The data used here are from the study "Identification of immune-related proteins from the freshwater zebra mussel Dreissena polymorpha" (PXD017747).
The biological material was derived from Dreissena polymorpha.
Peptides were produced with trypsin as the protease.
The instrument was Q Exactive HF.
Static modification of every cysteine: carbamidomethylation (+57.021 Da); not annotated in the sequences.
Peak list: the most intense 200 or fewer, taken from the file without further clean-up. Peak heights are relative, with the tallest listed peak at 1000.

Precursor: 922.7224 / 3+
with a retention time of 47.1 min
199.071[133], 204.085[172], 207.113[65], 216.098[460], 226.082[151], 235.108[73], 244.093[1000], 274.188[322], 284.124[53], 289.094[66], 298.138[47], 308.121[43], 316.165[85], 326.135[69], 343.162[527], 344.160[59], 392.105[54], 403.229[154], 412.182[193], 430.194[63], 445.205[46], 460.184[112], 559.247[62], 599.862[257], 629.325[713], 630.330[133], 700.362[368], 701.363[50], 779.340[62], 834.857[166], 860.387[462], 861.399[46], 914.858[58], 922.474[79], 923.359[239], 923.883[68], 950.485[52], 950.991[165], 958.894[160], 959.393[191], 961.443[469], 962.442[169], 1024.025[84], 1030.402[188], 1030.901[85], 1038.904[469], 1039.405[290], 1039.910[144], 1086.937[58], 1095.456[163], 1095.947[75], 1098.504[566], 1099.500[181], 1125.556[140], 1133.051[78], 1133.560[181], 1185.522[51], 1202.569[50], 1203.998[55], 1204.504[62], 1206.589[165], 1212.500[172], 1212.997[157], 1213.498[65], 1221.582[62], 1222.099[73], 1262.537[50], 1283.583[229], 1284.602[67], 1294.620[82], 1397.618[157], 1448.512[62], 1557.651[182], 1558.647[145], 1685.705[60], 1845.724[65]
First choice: NEVSFICACQCNGQHTCAPEEVR
Confidence in the match: 99%
Monoisotopic mass: 2765.1414 Da
Bond coverage: 18 of 22
Source protein: Uncharacterized protein (DPMN_031324, A0A9D4RH80)
Taxon: Dreissena polymorpha
Observed mass: 2765.145 Da
Annotated peaks: y2 at 274.188; y3 at 403.229; y5 at 629.325; y6 at 700.362; y7 at 860.387; y8 at 961.443; y9 at 1098.504; y11 at 1283.583; y12 at 1397.618; y13 at 1557.651; y13++ at 779.340; y14 at 1685.705; y15 at 1845.724; y16++ at 958.894; y17++ at 1038.904; y18++ at 1095.456; y20++ at 1212.500; b2 at 244.093; b3 at 343.162; b4 at 430.194; y14-NH3++ at 834.857; y15-NH3++ at 914.858; y17-NH3++ at 1030.402; y18-NH3++ at 1086.937; y20-NH3++ at 1203.998; b2-H2O at 226.082; b3-NH3 at 326.135; b4-H2O at 412.182; b5-H2O at 559.247; a2 at 216.098; int. SF-CO at 207.113; int. SF at 235.108; int. CQ at 289.094; int. APE at 298.138; int. CAC at 392.105; y5 iso1 at 630.330; y6 iso1 at 701.363; y16++ iso1 at 959.393; y8 iso1 at 962.442; y17-NH3++ iso1 at 1030.901; y17++ iso1 at 1039.405; y17++ iso2 at 1039.910; y9 iso1 at 1099.500; y20-NH3++ iso1 at 1204.504; y20++ iso1 at 1212.997; y20++ iso2 at 1213.498; y13 iso1 at 1558.647